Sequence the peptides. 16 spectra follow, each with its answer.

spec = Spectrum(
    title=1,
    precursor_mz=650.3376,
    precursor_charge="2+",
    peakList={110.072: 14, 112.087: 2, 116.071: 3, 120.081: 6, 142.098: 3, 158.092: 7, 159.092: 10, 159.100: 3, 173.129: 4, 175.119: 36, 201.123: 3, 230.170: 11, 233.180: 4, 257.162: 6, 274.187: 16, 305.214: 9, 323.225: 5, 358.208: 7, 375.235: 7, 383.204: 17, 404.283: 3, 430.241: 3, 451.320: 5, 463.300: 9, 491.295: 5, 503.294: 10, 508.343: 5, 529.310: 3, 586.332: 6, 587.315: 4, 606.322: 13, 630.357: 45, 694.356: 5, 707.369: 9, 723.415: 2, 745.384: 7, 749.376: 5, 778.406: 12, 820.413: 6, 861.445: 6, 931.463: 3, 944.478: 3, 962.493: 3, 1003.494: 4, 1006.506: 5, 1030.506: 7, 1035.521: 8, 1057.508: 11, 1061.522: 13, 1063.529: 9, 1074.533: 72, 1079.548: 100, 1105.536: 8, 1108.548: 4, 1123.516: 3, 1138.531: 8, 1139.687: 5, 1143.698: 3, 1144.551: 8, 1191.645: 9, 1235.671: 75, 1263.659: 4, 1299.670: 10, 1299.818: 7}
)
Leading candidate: (+304.21)-WDTAM(+15.99)TVR, 0.99
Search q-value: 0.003
Labelled peaks: 175.119 is y1, 274.187 is y2, 375.235 is y3, 694.356 is y6, 491.295 is b1, 606.322 is b2, 707.369 is b3, 778.406 is b4, 158.092 is y1-NH3, 257.162 is y2-NH3, 358.208 is y3-NH3, 529.310 is y5-CH4SO, 630.357 is y6-CH4SO, 745.384 is y7-CH4SO, 861.445 is b5-CH4SO, 962.493 is b6-CH4SO, 463.300 is a1, 1299.670 is precursor, 112.087 is immonium R-NH3, 159.092 is immonium W, 305.214 is whole tag

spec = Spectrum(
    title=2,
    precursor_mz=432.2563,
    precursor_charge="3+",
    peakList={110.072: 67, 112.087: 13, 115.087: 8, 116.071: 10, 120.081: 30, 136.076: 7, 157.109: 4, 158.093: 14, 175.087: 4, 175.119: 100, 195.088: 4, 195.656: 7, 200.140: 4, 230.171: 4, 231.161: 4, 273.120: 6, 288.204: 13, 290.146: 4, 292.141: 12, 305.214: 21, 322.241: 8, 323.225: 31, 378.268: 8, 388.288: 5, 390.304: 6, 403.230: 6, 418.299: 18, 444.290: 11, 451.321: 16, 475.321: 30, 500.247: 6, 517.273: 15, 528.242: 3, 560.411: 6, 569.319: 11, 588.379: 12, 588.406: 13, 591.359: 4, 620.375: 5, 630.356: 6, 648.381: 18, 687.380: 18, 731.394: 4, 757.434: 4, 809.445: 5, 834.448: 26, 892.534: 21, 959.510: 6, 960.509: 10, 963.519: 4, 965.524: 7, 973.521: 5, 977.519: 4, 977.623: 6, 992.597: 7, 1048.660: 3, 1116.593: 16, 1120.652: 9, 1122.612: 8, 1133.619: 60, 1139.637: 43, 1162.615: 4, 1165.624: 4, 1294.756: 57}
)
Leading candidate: (+304.21)-RFGLNIDR, 0.99
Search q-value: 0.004
Labelled peaks: 175.119 is y1, 290.146 is y2, 403.230 is y3, 517.273 is y4, 630.356 is y5, 687.380 is y6, 834.448 is y7, 231.161 is b1++, 892.534 is b5, 1120.652 is b7, 157.109 is y1-H2O, 158.093 is y1-NH3, 273.120 is y2-NH3, 500.247 is y4-NH3, 591.359 is b2-NH3, 648.381 is b3-NH3, 1294.756 is precursor, 112.087 is immonium R-NH3, 120.081 is immonium F, 305.214 is whole tag

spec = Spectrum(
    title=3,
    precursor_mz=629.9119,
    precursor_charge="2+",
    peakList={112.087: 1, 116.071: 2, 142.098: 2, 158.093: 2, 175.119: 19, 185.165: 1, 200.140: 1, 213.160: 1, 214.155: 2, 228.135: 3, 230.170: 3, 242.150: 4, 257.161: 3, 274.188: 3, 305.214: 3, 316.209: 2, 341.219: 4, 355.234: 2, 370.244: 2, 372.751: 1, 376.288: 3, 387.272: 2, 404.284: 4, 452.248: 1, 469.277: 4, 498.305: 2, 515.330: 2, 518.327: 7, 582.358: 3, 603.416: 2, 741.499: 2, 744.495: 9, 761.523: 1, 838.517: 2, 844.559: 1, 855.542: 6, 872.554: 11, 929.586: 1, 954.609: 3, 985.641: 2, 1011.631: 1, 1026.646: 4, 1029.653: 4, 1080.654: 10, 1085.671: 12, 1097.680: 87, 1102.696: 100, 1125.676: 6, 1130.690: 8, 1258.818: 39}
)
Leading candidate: (+304.21)-VNLLQIVR, 0.99
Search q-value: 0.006
Labelled peaks: 175.119 is y1, 274.188 is y2, 387.272 is y3, 515.330 is y4, 741.499 is y6, 855.542 is y7, 404.284 is b1, 518.327 is b2, 744.495 is b4, 872.554 is b5, 985.641 is b6, 158.093 is y1-NH3, 257.161 is y2-NH3, 370.244 is y3-NH3, 498.305 is y4-NH3, 838.517 is y7-NH3, 376.288 is a1, 603.416 is a3, 844.559 is a5, 1258.818 is precursor, 341.219 is internal NLL, 355.234 is internal LLQ, 469.277 is internal NLLQ, 112.087 is immonium R-NH3, 305.214 is whole tag

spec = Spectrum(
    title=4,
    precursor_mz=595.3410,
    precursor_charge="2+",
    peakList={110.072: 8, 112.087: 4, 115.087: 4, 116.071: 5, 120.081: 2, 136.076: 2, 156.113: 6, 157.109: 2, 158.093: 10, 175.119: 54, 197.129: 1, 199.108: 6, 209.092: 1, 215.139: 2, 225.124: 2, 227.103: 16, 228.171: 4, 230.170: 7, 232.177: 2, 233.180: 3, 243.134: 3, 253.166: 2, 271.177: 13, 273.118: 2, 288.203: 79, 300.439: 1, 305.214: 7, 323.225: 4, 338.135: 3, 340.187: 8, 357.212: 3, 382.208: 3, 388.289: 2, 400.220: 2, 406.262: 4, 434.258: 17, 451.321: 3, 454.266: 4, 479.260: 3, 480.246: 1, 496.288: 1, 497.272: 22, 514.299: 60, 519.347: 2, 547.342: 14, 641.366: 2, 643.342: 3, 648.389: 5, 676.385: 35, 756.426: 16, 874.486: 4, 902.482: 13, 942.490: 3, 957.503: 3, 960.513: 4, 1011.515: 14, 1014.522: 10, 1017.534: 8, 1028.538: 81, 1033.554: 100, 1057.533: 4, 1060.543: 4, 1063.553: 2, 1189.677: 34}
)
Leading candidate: (+304.21)-ELEPELR, 0.95
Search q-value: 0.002
Labelled peaks: 175.119 is y1, 288.203 is y2, 514.299 is y4, 643.342 is y5, 756.426 is y6, 434.258 is b1, 547.342 is b2, 676.385 is b3, 902.482 is b5, 157.109 is y1-H2O, 158.093 is y1-NH3, 271.177 is y2-NH3, 400.220 is y3-NH3, 496.288 is y4-H2O, 497.272 is y4-NH3, 406.262 is a1, 519.347 is a2, 648.389 is a3, 874.486 is a5, 1189.677 is precursor, 199.108 is internal EP-CO, 209.092 is internal EP-H2O, 215.139 is internal LE-CO, 225.124 is internal LE-H2O, 227.103 is internal EP, 243.134 is internal LE, 340.187 is internal LEP, 112.087 is immonium R-NH3, 305.214 is whole tag

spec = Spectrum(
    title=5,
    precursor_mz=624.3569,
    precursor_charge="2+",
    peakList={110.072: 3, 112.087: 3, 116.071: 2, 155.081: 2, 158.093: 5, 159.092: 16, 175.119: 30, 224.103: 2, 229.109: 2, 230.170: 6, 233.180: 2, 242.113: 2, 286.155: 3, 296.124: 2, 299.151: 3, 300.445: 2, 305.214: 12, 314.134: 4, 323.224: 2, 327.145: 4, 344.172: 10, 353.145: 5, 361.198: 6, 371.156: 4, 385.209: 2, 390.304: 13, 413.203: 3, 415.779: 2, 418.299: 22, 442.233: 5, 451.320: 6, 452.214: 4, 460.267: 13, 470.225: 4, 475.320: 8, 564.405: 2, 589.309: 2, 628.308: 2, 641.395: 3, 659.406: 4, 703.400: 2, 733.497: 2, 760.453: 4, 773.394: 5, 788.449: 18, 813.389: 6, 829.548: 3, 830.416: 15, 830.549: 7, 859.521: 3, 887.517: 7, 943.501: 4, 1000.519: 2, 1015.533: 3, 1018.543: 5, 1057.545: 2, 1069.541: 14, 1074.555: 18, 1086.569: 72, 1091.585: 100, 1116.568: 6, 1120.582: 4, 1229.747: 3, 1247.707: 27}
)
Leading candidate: (+304.21)-LGPSEVWR, 0.99
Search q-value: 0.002
Labelled peaks: 175.119 is y1, 361.198 is y2, 460.267 is y3, 589.309 is y4, 773.394 is y6, 830.416 is y7, 418.299 is b1, 475.320 is b2, 659.406 is b4, 788.449 is b5, 887.517 is b6, 158.093 is y1-NH3, 344.172 is y2-NH3, 286.155 is y4-H2O++, 813.389 is y7-NH3, 641.395 is b4-H2O, 390.304 is a1, 760.453 is a5, 859.521 is a6, 1247.707 is precursor, 224.103 is internal GPS-H2O, 242.113 is internal GPS, 296.124 is internal PSE-H2O, 314.134 is internal PSE, 371.156 is internal GPSE, 413.203 is internal PSEV, 112.087 is immonium R-NH3, 159.092 is immonium W, 305.214 is whole tag

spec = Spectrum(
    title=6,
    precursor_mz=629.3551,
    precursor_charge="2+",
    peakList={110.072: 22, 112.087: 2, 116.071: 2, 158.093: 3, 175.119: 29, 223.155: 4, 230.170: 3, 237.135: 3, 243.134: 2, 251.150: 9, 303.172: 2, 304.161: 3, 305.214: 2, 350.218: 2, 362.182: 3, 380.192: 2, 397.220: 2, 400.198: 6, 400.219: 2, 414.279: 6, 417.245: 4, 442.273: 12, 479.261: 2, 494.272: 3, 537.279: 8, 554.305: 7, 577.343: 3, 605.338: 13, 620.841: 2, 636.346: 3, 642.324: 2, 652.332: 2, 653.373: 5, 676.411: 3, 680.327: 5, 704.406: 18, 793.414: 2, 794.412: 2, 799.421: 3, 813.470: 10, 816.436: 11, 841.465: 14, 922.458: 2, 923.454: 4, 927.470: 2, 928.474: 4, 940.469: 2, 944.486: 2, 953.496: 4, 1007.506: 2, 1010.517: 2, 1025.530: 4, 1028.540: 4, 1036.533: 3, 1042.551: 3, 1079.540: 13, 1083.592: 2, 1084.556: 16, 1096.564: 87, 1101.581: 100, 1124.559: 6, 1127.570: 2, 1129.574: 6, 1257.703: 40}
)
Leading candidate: (+304.21)-HYVHLER, 0.99
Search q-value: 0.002
Labelled peaks: 175.119 is y1, 304.161 is y2, 417.245 is y3, 554.305 is y4, 653.373 is y5, 816.436 is y6, 442.273 is b1, 605.338 is b2, 704.406 is b3, 841.465 is b4, 1083.592 is b6, 158.093 is y1-NH3, 400.219 is y3-NH3, 537.279 is y4-NH3, 636.346 is y5-NH3, 414.279 is a1, 577.343 is a2, 676.411 is a3, 813.470 is a4, 620.841 is precursor-NH3++, 1257.703 is precursor, 350.218 is internal VHL, 362.182 is internal HLE-H2O, 380.192 is internal HLE, 400.198 is internal YVH, 479.261 is internal VHLE, 110.072 is immonium H, 112.087 is immonium R-NH3, 305.214 is whole tag

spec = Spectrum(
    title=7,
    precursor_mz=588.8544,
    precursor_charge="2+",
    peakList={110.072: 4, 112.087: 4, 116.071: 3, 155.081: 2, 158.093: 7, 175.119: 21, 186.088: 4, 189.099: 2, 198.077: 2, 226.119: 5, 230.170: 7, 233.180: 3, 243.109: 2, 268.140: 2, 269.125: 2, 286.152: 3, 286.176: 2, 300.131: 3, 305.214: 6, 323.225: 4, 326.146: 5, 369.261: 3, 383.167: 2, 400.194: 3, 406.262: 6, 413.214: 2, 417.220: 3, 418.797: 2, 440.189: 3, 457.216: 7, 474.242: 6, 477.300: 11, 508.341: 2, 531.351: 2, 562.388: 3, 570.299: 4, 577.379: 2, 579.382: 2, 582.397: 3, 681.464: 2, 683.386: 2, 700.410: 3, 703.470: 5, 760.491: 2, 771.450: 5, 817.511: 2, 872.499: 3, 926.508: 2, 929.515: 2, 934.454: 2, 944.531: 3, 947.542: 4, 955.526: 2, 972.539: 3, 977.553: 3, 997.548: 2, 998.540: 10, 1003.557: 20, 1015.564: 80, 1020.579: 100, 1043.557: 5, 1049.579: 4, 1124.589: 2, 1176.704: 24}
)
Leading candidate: (+304.21)-TALLGGGQR, 0.99
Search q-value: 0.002
Labelled peaks: 175.119 is y1, 417.220 is y4, 474.242 is y5, 700.410 is y7, 771.450 is y8, 406.262 is b1, 477.300 is b2, 703.470 is b4, 760.491 is b5, 817.511 is b6, 158.093 is y1-NH3, 286.152 is y2-NH3, 400.194 is y4-NH3, 457.216 is y5-NH3, 570.299 is y6-NH3, 683.386 is y7-NH3, 562.388 is a3, 1176.704 is precursor, 243.109 is internal GGQ, 300.131 is internal GGGQ, 112.087 is immonium R-NH3, 305.214 is whole tag

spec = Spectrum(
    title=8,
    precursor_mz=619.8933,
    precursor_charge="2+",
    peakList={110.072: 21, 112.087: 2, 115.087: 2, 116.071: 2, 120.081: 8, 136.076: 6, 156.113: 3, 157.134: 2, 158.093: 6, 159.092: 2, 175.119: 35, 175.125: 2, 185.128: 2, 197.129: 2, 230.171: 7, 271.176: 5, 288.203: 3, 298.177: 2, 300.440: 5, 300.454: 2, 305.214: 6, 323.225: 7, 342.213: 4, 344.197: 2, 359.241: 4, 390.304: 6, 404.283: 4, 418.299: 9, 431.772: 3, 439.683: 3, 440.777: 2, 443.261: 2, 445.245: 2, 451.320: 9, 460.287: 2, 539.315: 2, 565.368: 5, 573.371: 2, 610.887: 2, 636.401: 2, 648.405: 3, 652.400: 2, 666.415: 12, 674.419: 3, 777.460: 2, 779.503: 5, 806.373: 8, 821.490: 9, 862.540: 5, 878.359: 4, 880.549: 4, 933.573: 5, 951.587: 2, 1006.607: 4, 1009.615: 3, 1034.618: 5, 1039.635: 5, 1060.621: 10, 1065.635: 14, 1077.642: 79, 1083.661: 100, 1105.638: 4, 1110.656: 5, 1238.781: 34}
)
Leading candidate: (+304.21)-LFTLTALR, 0.99
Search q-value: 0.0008
Labelled peaks: 175.119 is y1, 288.203 is y2, 359.241 is y3, 460.287 is y4, 573.371 is y5, 674.419 is y6, 821.490 is y7, 418.299 is b1, 565.368 is b2, 666.415 is b3, 779.503 is b4, 880.549 is b5, 951.587 is b6, 158.093 is y1-NH3, 271.176 is y2-NH3, 342.213 is y3-NH3, 443.261 is y4-NH3, 648.405 is b3-H2O, 862.540 is b5-H2O, 933.573 is b6-H2O, 390.304 is a1, 610.887 is precursor-H2O++, 1238.781 is precursor, 112.087 is immonium R-NH3, 120.081 is immonium F, 305.214 is whole tag

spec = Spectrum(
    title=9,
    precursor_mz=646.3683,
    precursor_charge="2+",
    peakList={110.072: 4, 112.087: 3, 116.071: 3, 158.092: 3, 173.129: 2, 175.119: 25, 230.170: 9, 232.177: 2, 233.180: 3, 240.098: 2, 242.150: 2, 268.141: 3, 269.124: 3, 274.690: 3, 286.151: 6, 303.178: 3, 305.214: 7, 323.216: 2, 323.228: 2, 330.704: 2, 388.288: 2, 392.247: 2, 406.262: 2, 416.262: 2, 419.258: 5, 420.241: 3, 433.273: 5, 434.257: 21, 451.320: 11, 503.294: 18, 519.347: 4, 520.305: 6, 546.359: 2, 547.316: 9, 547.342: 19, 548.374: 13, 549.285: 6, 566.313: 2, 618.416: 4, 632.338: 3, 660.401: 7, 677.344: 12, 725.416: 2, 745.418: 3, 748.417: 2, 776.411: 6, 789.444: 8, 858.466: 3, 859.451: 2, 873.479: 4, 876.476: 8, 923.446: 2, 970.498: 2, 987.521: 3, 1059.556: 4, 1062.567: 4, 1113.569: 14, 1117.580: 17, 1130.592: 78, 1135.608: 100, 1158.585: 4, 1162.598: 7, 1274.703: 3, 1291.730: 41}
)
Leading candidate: (+304.21)-NQLESLQR, 0.99
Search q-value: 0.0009
Labelled peaks: 175.119 is y1, 303.178 is y2, 416.262 is y3, 503.294 is y4, 632.338 is y5, 745.418 is y6, 873.479 is y7, 419.258 is b1, 547.316 is b2, 660.401 is b3, 789.444 is b4, 876.476 is b5, 158.092 is y1-NH3, 286.151 is y2-NH3, 858.466 is b5-H2O, 859.451 is b5-NH3, 1291.730 is precursor, 112.087 is immonium R-NH3, 305.214 is whole tag

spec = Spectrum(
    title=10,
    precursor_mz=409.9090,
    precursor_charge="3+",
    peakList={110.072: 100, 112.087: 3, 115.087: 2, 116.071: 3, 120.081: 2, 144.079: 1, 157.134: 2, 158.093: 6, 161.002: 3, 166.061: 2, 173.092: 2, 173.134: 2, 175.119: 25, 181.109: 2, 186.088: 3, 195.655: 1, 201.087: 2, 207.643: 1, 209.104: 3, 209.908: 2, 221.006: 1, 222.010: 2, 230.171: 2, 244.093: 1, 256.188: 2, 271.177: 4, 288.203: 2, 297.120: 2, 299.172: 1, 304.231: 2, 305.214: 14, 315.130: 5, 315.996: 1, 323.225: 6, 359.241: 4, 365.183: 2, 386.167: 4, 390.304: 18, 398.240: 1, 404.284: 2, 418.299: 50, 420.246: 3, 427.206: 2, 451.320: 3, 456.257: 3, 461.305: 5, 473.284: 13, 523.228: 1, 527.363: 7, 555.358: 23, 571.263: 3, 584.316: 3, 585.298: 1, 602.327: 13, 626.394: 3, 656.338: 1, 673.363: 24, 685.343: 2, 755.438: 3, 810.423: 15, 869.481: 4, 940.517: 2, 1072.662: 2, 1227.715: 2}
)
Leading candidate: (+304.21)-IHAENAIR, 0.99
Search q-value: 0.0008
Labelled peaks: 175.119 is y1, 288.203 is y2, 359.241 is y3, 473.284 is y4, 602.327 is y5, 673.363 is y6, 810.423 is y7, 418.299 is b1, 555.358 is b2, 626.394 is b3, 755.438 is b4, 869.481 is b5, 940.517 is b6, 158.093 is y1-NH3, 271.177 is y2-NH3, 456.257 is y4-NH3, 584.316 is y5-H2O, 585.298 is y5-NH3, 656.338 is y6-NH3, 390.304 is a1, 527.363 is a2, 1227.715 is precursor, 173.092 is internal AE-CO, 181.109 is internal HA-CO, 186.088 is internal NA, 201.087 is internal AE, 209.104 is internal HA, 244.093 is internal EN, 297.120 is internal AEN-H2O, 299.172 is internal NAI, 315.130 is internal AEN, 386.167 is internal AENA, 110.072 is immonium H, 112.087 is immonium R-NH3, 305.214 is whole tag

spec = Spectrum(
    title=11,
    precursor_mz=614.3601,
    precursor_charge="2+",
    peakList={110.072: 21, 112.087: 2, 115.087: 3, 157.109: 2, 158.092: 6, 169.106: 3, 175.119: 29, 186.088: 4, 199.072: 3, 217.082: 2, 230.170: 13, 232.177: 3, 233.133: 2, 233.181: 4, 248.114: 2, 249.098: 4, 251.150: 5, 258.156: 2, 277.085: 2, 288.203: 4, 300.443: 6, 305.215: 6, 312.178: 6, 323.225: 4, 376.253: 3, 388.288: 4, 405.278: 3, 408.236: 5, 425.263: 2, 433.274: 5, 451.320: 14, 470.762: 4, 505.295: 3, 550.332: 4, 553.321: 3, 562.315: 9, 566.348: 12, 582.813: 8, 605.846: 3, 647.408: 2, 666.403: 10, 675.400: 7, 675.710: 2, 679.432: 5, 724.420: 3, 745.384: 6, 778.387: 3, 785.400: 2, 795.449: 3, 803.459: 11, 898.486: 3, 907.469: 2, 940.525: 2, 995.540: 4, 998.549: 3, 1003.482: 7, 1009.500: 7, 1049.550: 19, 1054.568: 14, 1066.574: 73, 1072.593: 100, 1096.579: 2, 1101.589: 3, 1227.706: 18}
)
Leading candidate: (+304.21)-QEIQHLR, 0.85; alternatively (+304.21)-QELQHIR, 0.15
I/L variants: identical fragment masses.
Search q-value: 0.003
Labelled peaks (top candidate): 175.119 is y1, 288.203 is y2, 425.263 is y3, 553.321 is y4, 666.403 is y5, 795.449 is y6, 433.274 is b1, 562.315 is b2, 675.400 is b3, 803.459 is b4, 940.525 is b5, 470.762 is b5++, 157.109 is y1-H2O, 158.092 is y1-NH3, 408.236 is y3-NH3, 405.278 is a1, 647.408 is a3, 605.846 is precursor-NH3++, 1227.706 is precursor, 110.072 is immonium H, 112.087 is immonium R-NH3, 305.215 is whole tag

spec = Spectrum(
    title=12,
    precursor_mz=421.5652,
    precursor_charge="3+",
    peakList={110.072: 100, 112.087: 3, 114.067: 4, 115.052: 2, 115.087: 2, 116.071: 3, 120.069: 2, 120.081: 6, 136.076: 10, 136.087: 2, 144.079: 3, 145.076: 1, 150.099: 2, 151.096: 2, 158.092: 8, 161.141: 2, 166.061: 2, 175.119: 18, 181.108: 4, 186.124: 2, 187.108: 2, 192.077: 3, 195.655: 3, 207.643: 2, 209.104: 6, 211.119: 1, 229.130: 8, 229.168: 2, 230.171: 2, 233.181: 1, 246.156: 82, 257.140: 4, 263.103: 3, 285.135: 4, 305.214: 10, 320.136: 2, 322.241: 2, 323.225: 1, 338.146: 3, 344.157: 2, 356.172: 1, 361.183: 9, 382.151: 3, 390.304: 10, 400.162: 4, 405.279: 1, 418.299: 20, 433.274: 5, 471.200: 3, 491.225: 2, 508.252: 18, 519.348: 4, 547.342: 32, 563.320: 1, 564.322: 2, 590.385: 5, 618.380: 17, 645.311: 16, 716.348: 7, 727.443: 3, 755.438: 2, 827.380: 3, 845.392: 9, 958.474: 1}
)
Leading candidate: (+304.21)-IEAHFDAR, 0.99
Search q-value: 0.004
Labelled peaks: 175.119 is y1, 246.156 is y2, 361.183 is y3, 508.252 is y4, 645.311 is y5, 716.348 is y6, 845.392 is y7, 418.299 is b1, 547.342 is b2, 618.380 is b3, 755.438 is b4, 158.092 is y1-NH3, 229.130 is y2-NH3, 344.157 is y3-NH3, 491.225 is y4-NH3, 827.380 is y7-H2O, 390.304 is a1, 519.348 is a2, 590.385 is a3, 727.443 is a4, 181.108 is internal AH-CO, 209.104 is internal AH, 257.140 is internal HF-CO, 263.103 is internal FD, 285.135 is internal HF, 320.136 is internal EAH-H2O, 338.146 is internal EAH, 356.172 is internal AHF, 400.162 is internal HFD, 471.200 is internal AHFD, 110.072 is immonium H, 112.087 is immonium R-NH3, 120.081 is immonium F, 305.214 is whole tag

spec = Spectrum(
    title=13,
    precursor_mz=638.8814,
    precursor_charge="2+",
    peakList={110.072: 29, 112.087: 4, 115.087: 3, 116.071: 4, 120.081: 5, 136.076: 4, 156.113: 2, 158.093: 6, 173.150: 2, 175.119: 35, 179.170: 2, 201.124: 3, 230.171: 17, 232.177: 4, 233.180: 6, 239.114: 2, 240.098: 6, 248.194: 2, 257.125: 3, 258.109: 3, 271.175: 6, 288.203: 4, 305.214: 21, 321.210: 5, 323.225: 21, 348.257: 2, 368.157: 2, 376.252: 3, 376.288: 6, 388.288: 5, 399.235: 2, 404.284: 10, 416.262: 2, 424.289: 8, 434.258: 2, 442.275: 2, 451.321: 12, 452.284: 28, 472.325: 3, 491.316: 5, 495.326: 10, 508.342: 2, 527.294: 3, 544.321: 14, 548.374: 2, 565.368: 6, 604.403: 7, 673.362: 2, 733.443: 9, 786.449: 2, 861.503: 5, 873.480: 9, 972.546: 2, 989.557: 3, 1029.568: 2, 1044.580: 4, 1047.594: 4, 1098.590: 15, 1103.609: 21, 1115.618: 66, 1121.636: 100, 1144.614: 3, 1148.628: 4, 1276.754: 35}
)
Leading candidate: (+304.21)-VSLEQQLR, 0.99
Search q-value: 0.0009
Labelled peaks: 175.119 is y1, 288.203 is y2, 416.262 is y3, 544.321 is y4, 673.362 is y5, 786.449 is y6, 873.480 is y7, 404.284 is b1, 491.316 is b2, 604.403 is b3, 733.443 is b4, 861.503 is b5, 989.557 is b6, 158.093 is y1-NH3, 271.175 is y2-NH3, 399.235 is y3-NH3, 527.294 is y4-NH3, 376.288 is a1, 1276.754 is precursor, 112.087 is immonium R-NH3, 305.214 is whole tag

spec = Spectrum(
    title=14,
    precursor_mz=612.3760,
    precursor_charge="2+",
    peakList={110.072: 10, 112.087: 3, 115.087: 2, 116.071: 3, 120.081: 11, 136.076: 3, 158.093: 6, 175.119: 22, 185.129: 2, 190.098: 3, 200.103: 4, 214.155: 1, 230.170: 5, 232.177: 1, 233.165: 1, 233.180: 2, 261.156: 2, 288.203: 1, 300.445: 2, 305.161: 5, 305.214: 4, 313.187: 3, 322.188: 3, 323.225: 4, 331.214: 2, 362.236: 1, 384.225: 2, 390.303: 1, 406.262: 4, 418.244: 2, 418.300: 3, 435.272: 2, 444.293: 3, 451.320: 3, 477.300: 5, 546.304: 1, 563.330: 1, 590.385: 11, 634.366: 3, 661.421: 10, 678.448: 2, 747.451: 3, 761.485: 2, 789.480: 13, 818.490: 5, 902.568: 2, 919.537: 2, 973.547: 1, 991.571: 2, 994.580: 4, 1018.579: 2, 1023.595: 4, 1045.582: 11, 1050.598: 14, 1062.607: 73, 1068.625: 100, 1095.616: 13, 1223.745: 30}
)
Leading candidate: (+304.21)-TALAQIFR, 0.99
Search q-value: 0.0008
Labelled peaks: 175.119 is y1, 322.188 is y2, 435.272 is y3, 563.330 is y4, 634.366 is y5, 747.451 is y6, 818.490 is y7, 406.262 is b1, 477.300 is b2, 590.385 is b3, 661.421 is b4, 789.480 is b5, 902.568 is b6, 158.093 is y1-NH3, 305.161 is y2-NH3, 418.244 is y3-NH3, 546.304 is y4-NH3, 761.485 is a5, 1223.745 is precursor, 313.187 is internal LAQ, 384.225 is internal ALAQ, 112.087 is immonium R-NH3, 120.081 is immonium F, 305.214 is whole tag

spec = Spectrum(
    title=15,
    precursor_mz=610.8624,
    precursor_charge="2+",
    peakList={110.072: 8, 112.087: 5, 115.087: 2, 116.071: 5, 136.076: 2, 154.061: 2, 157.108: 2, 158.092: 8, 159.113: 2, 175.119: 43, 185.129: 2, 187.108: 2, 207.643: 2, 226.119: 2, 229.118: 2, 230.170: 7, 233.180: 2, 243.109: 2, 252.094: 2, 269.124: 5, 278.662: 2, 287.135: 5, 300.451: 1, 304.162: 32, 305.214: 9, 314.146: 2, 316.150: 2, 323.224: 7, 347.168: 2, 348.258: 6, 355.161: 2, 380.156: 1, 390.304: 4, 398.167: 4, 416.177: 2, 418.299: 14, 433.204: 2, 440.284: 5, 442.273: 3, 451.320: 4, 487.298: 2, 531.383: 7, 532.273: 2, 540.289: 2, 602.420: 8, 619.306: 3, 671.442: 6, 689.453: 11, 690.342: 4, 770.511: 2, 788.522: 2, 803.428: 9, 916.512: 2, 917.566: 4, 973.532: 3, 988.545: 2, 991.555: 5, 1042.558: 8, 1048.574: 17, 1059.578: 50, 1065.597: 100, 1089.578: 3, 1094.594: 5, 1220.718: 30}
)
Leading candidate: (+304.21)-LLASVEER, 0.99
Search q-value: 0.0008
Labelled peaks: 175.119 is y1, 304.162 is y2, 433.204 is y3, 532.273 is y4, 619.306 is y5, 690.342 is y6, 803.428 is y7, 418.299 is b1, 531.383 is b2, 602.420 is b3, 689.453 is b4, 788.522 is b5, 917.566 is b6, 157.108 is y1-H2O, 158.092 is y1-NH3, 287.135 is y2-NH3, 416.177 is y3-NH3, 671.442 is b4-H2O, 770.511 is b5-H2O, 390.304 is a1, 1220.718 is precursor, 316.150 is internal SVE, 112.087 is immonium R-NH3, 305.214 is whole tag

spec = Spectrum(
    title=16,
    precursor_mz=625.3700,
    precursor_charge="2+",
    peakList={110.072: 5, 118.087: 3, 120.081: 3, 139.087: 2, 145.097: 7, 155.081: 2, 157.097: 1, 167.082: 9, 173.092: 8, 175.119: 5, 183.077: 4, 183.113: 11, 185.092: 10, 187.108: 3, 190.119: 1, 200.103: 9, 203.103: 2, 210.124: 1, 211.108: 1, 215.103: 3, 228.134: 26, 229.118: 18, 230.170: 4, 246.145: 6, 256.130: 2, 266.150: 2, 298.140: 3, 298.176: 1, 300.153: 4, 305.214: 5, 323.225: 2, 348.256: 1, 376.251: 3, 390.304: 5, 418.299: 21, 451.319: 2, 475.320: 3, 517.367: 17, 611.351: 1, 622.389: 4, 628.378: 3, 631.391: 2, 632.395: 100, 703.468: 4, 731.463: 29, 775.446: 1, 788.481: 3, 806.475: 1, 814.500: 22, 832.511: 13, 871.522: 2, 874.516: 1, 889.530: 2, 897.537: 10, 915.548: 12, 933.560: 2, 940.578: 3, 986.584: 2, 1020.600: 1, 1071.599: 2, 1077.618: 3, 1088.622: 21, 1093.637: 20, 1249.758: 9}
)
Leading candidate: (+304.21)-LVDVTTAQV, 0.99
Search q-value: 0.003
Labelled peaks: 118.087 is y1, 246.145 is y2, 418.299 is b1, 517.367 is b2, 632.395 is b3, 731.463 is b4, 832.511 is b5, 933.560 is b6, 228.134 is y2-H2O, 229.118 is y2-NH3, 300.153 is y3-NH3, 814.500 is b5-H2O, 915.548 is b6-H2O, 986.584 is b7-H2O, 390.304 is a1, 703.468 is a4, 145.097 is internal TA-CO, 155.081 is internal TA-H2O, 173.092 is internal TA, 185.092 is internal TT-H2O, 187.108 is internal VD-CO, 200.103 is internal AQ, 203.103 is internal TT, 215.103 is internal VD, 305.214 is whole tag

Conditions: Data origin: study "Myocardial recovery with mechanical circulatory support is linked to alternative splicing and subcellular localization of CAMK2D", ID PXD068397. The material is from Homo sapiens. enzyme=trypsin. The measurements were made on Q Exactive HF-X. Multiply charged fragments may be listed at their singly charged m/z, since the data were charge-deconvoluted.